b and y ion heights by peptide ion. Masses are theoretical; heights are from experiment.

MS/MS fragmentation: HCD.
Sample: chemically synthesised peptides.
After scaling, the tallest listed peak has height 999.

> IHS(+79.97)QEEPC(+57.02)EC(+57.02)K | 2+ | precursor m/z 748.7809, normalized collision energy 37
```text
147.113  110 y1
251.150  839 b2
307.143  500 y2
436.186  110 y3
596.217  130 y4
675.250  140 b5
692.239  120 y10++
693.269  999 y5
804.292  240 b6
822.312  100 y6
951.355  70 y7
1079.413  70 y8
1246.412  60 y9
```

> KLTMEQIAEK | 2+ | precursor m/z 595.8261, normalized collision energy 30
```text
147.113  210 y1
242.186  189 b2
276.155  137 y2
343.234  42 b3
347.193  200 y3
422.733  11 b7++
460.277  84 y4
588.335  95 y5
717.378  158 y6
731.376  116 b6
844.460  95 b7
848.418  210 y7
915.497  126 b8
949.466  999 y8
1044.539  147 b9
1062.550  505 y9
```

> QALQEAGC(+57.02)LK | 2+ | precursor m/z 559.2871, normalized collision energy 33
```text
147.113  290 y1
200.103  390 b2
260.197  270 y2
274.647  20 y5++
313.187  410 b3
403.197  60 y7++
420.228  200 y3
441.246  10 b4
477.249  639 y4
548.286  949 y5
570.288  20 b5
677.329  999 y6
698.347  10 b7
805.387  470 y7
918.471  579 y8
971.461  20 b9
989.508  160 y9
```

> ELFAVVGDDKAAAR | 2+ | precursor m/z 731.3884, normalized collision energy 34
```text
175.119  569 y1
243.134  549 b2
317.193  50 y3
388.230  110 y4
390.202  400 b3
402.204  90 y8++
451.738  250 y9++
461.239  260 b4
501.272  100 y10++
516.325  380 y5
536.791  90 y11++
560.308  80 b5
610.325  100 y12++
631.352  250 y6
746.379  130 y7
803.401  909 y8
902.469  999 y9
1001.537  410 y10
1072.575  300 y11
1219.643  170 y12
1287.658  50 b13
```

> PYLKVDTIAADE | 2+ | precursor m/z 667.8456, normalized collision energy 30
```text
148.060  779 y1
261.123  310 b2
263.087  999 y2
334.124  170 y3
374.207  130 b3
405.162  140 y4
409.226  50 b7++
465.768  80 b8++
501.287  150 b9++
502.302  120 b4
518.246  30 y5
536.805  50 b10++
594.319  240 b11++
601.371  100 b5
716.398  100 b6
817.445  110 b7
930.529  250 b8
961.484  50 y9
1001.567  180 b9
1072.604  140 b10
1074.568  70 y10
1187.631  50 b11
1237.631  50 y11
```